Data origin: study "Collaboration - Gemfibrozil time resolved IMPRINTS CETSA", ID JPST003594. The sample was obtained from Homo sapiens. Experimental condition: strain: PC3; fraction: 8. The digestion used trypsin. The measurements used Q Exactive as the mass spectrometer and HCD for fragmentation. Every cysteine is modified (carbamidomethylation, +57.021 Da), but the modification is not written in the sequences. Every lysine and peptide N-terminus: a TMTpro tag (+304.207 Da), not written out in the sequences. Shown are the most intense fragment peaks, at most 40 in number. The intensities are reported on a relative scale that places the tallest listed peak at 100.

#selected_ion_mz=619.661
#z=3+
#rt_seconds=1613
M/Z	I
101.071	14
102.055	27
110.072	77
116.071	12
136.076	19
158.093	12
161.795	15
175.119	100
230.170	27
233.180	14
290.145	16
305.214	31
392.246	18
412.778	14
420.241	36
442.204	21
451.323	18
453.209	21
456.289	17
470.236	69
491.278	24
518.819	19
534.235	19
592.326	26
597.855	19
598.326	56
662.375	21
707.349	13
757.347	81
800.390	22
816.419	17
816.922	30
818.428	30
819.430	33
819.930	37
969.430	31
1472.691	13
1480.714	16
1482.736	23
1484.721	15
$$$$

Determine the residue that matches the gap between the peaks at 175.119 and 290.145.
The match is aspartate (D): gap 115.026, residue mass 115.027.

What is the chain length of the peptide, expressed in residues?
It contains 11 residues.

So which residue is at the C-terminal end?
R, arginine.

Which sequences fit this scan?
SKPDSAEPM[Oxidation]DR
Confidence: confident, 98%

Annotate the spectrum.
mz,ion
102.055,immonium E
158.093,y1-NH3
175.119,y1
290.145,y2
305.214,tag ion
392.246,b1
412.778,b2^2+
470.236,y4-CH4SO
518.819,b4^2+
534.235,y4
597.855,b6^2+
598.326,precursor-CH4SO^3+
662.375,b7^2+
757.347,y7-CH4SO
969.430,y9-CH4SO